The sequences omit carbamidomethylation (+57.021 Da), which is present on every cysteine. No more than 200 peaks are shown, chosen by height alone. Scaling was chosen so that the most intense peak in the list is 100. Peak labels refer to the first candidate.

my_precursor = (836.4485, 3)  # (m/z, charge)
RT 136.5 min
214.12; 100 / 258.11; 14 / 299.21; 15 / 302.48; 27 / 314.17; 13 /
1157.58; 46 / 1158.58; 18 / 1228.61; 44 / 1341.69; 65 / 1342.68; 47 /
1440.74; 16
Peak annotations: y10 (1157.58) | y11 (1228.61) | y12 (1341.69) | b3 (214.12) | internal EGA (258.11) | internal ALE (314.17) | y10 isotope (1158.58)
Leading candidate: AAALEGAGAELLVLATNTMHLVADR (tentative, 60%)
Precursor neutral mass: 2506.324 Da

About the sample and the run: Material from Microbacterium sp. was analysed. Recorded for this sample: strain: HG3. Proteins were proteolysed with trypsin. Acquisition instrument: Q Exactive HF.